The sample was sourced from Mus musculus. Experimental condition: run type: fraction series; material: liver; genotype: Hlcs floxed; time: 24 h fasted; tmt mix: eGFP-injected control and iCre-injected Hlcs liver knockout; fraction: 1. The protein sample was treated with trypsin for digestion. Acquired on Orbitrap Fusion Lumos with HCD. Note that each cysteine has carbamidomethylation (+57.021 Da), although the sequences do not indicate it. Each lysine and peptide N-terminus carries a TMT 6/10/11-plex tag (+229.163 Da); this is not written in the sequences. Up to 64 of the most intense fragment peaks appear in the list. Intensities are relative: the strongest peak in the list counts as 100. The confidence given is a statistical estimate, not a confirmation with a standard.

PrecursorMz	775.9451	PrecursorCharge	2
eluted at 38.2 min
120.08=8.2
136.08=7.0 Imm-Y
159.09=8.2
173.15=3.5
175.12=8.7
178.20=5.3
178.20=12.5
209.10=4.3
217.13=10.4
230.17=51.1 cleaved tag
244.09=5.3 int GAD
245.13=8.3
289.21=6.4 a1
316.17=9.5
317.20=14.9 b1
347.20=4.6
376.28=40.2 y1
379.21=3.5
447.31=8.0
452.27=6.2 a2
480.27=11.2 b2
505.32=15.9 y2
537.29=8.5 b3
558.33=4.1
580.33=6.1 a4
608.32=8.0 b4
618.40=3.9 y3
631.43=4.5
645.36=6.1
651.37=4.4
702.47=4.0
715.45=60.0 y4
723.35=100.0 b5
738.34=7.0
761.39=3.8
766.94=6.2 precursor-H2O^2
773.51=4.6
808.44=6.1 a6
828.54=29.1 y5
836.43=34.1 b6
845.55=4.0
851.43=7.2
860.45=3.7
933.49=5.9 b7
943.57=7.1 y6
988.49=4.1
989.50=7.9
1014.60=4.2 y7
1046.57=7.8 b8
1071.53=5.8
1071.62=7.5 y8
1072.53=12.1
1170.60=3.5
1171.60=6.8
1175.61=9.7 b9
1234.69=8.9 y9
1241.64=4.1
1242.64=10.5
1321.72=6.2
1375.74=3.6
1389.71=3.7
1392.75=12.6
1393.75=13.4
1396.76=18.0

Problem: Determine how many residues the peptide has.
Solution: Its length is 10 residues.

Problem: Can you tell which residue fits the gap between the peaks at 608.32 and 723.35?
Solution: gap=115.03; residue=aspartate (D); residue mass=115.03

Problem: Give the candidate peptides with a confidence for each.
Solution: SYGADLPLEK (prob. 99%)

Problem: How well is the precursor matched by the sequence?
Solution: Calc. m/z 775.9452, error -0.1 ppm.

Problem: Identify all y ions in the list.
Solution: y1, y2, y3, y4, y5, y6, y7, y8 and y9.

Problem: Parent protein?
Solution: Peroxisomal acyl-coenzyme A oxidase 3 (Acox3, Q9EPL9), residues 64 to 73.